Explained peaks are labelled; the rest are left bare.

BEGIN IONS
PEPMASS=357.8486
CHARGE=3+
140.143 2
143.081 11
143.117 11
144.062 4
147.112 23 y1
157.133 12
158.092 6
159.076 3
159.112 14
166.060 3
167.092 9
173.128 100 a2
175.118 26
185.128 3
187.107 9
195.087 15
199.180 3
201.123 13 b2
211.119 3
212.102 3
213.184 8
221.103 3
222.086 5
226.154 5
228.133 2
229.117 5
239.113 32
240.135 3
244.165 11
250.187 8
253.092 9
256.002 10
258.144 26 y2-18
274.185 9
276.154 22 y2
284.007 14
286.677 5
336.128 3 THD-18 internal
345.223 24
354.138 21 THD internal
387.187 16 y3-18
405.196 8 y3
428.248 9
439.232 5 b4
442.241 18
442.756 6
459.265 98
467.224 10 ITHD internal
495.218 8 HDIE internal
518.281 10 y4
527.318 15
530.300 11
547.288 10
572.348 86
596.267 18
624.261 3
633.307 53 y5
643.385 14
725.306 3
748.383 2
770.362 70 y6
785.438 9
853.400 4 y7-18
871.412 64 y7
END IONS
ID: SITHDIEEK - 0.99
Elemental formula: C45H74N12O18
Intensity explained: 44%
Bonds covered: 7 of 8
Taxon: Homo sapiens
Residues whose order the peaks leave open: S1-I2

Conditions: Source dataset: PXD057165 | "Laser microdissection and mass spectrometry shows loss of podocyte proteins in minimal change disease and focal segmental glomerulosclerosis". The sample was sourced from Homo sapiens. Sample conditions: material: kidney glomeruli (laser-microdissected, FFPE biopsy); clinical group: control (time zero kidney transplant). Cleaved with trypsin. Instrument | Q Exactive.